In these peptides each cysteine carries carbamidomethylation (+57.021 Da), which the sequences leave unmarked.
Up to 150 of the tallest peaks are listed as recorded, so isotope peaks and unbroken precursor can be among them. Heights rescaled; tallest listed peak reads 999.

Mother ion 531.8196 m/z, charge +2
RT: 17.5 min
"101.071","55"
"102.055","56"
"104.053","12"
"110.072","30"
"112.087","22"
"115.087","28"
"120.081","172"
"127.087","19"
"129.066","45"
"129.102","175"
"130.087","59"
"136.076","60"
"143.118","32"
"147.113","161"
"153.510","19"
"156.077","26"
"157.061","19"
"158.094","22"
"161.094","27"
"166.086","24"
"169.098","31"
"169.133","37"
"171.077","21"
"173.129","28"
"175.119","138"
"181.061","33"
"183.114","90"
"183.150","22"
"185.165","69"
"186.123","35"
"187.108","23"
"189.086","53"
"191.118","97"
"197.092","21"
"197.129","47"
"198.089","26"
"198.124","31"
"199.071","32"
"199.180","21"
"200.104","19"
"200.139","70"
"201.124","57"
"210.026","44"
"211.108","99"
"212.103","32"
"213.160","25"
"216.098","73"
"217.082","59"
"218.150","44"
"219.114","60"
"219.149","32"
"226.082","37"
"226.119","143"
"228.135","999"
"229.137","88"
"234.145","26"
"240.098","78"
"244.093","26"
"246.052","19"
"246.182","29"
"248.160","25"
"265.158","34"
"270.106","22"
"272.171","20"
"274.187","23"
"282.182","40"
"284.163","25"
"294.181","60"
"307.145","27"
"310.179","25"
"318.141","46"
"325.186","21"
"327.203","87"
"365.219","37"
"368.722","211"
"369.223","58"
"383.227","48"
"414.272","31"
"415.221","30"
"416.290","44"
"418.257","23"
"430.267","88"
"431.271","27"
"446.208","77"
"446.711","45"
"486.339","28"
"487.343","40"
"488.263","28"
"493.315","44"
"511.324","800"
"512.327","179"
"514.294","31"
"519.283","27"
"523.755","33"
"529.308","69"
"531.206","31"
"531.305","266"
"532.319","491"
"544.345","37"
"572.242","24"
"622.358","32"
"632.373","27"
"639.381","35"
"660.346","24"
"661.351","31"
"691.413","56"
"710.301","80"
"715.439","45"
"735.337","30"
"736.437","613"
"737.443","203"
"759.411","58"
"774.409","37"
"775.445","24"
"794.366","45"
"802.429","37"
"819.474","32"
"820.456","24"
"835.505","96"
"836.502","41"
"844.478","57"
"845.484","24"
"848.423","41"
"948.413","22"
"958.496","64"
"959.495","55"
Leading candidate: LNVPQPPVAK
Match probability: 0.99
Calculated mass: 1061.6233 Da; Precursor error: +1.2 ppm; Explained intensity: 51%; Order not fixed by the main ion series: L1-N2, P7-V8
Fragment assignments: 101.071: imm. Q, 129.102: y1-H2O, 130.087: y1-NH3, 147.113: y1, 169.133: int VP-CO, 197.129: int VP, 198.124: int PQ-CO, 200.139: a2, 201.124: y2-NH3, 211.108: b2-NH3, 218.150: y2, 226.119: int PQ, 228.135: b2, 229.137: b2 13C, 294.181: int PPV, 310.179: b3-NH3, 325.186: int VPQ, 327.203: b3, 365.219: int PPVA, 368.722: y7^2+, 369.223: y7^2+ 13C, 414.272: y4, 418.257: y8^2+, 511.324: y5, 512.327: y5 13C, 622.358: y6-NH3, 639.381: y6, 736.437: y7, 737.443: y7 13C, 835.505: y8, 836.502: y8 13C

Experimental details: Source species: Homo sapiens. Sample conditions: material: sperm; extract: acid-extracted protamines, gel bands of protamine 1 and 2. Proteins were digested with trypsin. The peptides were measured on Orbitrap Fusion Lumos.